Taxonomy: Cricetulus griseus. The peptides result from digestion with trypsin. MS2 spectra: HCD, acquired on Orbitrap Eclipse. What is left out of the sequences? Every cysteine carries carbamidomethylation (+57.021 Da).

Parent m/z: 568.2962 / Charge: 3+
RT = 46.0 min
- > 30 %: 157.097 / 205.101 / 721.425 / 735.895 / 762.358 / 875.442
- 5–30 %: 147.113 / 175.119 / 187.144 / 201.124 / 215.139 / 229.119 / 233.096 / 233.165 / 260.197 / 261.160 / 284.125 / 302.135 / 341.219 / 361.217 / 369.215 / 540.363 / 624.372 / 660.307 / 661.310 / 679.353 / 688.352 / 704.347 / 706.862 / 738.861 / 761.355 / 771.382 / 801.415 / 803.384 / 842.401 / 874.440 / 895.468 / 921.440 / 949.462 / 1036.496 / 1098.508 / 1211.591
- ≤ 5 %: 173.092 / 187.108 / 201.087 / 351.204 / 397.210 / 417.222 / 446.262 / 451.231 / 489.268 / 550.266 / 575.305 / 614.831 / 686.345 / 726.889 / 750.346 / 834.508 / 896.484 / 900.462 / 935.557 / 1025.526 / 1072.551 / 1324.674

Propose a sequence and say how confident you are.
TMIERPTAVEEADLK (very strong)

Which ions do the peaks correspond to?
y1: 147.11
a2: 205.10
b2: 233.10
y2: 260.20
internal-PTAV: 369.22
y4: 446.26
y5: 575.31
y11 2+: 614.83
y12 2+: 679.35
y6: 704.35
y13-H2O 2+: 726.89
y13 2+: 735.90
y14 2+: 801.42
b8: 900.46
y10: 1072.55
Likely interfering peptide: EATLPPVSPPK, charge 2, m/z 568.32; its peaks: b2 201.09, b3 302.14, y3 341.22, y6 624.37, y7 721.43, y8 834.51, y9 935.56